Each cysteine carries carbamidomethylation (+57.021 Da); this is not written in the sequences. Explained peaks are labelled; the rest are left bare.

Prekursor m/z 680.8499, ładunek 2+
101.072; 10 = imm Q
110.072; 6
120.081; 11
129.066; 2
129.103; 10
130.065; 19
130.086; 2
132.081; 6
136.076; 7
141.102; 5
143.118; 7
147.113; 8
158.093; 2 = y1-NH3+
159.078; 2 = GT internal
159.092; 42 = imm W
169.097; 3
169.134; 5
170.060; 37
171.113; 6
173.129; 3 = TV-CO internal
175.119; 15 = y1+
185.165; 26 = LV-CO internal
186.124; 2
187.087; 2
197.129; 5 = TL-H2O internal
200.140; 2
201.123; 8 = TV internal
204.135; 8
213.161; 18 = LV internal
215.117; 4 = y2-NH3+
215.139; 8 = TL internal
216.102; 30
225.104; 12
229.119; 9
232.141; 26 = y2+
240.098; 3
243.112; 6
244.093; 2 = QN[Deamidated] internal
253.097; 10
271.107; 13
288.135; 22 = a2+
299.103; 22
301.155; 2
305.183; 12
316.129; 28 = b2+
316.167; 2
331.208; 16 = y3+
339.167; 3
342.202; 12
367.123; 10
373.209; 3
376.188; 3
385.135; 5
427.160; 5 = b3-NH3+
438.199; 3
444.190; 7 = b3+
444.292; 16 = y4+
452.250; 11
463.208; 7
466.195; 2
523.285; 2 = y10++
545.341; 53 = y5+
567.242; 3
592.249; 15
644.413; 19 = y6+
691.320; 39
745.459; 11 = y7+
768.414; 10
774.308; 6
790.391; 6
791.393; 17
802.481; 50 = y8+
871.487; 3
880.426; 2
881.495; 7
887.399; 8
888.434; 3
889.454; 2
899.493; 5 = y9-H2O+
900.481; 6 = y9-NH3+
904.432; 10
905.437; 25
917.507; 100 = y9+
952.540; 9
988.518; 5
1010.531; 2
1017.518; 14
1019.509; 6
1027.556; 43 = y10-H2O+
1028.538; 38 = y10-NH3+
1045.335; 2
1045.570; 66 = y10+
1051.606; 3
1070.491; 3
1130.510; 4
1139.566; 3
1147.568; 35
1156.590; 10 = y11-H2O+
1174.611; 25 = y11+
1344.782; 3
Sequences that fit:
1) WEQN[Deamidated]GTVTLVGR - good, 90%
Molecular formula: C59H93N17O20; Calculated mass: 1359.6783 Da; Precursor neutral mass: 1359.685 Da; Residues whose order the peaks leave open: none

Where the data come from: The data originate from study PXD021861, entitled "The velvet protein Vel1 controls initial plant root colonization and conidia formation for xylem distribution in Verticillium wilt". The sample was taken from Verticillium dahliae JR2. The sample: strain: JR2; material: mycelium; medium: potato dextrose medium; time: 72 h growth; extract: GFP-Trap affinity pull-down. Proteolysis: trypsin. The measurements were made on Q Exactive HF. Processing: isotope clusters collapsed and converted to charge 1; other peaks left as measured.